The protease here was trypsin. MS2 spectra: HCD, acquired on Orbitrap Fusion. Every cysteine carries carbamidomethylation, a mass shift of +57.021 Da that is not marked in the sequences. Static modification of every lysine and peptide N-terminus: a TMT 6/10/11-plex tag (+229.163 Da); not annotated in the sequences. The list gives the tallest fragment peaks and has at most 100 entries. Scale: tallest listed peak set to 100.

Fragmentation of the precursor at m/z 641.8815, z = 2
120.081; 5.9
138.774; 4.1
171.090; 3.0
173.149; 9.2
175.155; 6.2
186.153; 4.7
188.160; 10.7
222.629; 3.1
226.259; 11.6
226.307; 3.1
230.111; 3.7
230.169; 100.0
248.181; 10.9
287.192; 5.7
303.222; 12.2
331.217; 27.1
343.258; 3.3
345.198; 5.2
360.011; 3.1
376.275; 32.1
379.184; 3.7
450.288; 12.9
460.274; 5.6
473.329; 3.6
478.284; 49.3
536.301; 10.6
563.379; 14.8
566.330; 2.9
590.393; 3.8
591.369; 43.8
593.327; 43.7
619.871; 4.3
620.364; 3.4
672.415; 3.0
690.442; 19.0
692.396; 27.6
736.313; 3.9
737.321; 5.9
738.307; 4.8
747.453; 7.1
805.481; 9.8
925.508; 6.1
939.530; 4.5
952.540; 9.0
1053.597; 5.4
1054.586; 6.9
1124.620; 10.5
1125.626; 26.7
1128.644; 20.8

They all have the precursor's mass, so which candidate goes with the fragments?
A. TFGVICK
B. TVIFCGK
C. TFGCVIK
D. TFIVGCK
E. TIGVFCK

Candidate D. b and y ions matched to peaks: 7 for A, 5 for B, 5 for C, 11 for D and 5 for E.

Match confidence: almost certain
Ions assigned:
120.081  immonium F
230.169  whole tag
303.222  a1
331.217  b1
376.275  y1
450.288  a2
460.274  b2-H2O
478.284  b2
536.301  y2
563.379  a3
591.369  b3
593.327  y3
672.415  b4-H2O
690.442  b4
692.396  y4
747.453  b5
805.481  y5
952.540  y6